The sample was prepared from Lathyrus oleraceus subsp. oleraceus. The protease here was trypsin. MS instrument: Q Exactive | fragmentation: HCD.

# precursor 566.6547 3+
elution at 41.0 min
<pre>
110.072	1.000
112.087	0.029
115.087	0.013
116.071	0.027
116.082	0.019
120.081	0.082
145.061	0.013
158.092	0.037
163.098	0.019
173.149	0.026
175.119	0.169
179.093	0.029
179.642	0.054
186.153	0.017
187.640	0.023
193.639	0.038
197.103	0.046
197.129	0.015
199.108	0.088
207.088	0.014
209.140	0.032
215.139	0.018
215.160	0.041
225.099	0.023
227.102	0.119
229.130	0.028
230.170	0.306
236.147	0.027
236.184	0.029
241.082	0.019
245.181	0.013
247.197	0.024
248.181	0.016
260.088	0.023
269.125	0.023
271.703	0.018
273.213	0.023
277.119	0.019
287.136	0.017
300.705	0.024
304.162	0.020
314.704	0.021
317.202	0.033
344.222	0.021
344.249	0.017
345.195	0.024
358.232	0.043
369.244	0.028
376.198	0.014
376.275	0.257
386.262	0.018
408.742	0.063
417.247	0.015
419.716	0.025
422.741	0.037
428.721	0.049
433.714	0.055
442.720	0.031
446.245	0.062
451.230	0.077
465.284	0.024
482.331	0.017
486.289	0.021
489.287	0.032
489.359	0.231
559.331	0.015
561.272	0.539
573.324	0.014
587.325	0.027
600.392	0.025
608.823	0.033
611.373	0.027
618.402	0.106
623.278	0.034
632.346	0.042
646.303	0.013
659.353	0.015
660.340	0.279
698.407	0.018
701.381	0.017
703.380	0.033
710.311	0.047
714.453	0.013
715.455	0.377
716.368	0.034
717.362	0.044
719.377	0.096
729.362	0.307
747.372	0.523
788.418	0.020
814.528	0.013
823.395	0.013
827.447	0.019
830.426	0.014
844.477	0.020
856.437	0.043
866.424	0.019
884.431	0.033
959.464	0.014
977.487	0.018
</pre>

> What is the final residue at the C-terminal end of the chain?
Lysine, K.

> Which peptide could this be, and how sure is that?
[TMT6plex]-SEDVSHVPEIK[TMT6plex]
Reliability: 99%

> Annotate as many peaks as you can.
| m/z | ion |
|---|---|
| 110.072 | imm H |
| 197.103 | int. SH-CO |
| 197.129 | int. VP |
| 199.108 | int. PE-CO |
| 207.088 | int. SH-H2O |
| 225.099 | int. SH |
| 227.102 | int. PE |
| 230.170 | intact tag |
| 245.181 | y2(2+) |
| 317.202 | b1 |
| 358.232 | y4(2+) |
| 376.275 | y1 |
| 433.714 | b6-H2O(2+) |
| 442.720 | b6(2+) |
| 446.245 | b2 |
| 489.359 | y2 |
| 561.272 | b3 |
| 600.392 | y3-H2O |
| 618.402 | y3 |
| 632.346 | a4 |
| 660.340 | b4 |
| 715.455 | y4 |
| 719.377 | a5 |
| 729.362 | b5-H2O |
| 747.372 | b5 |
| 814.528 | y5 |
| 856.437 | a6 |
| 866.424 | b6-H2O |
| 884.431 | b6 |

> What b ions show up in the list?
b1, b2, b3, b4, b5 and b6.

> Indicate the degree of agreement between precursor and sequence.
Referenced to the computed m/z of 566.6540, the error is +1.3 ppm.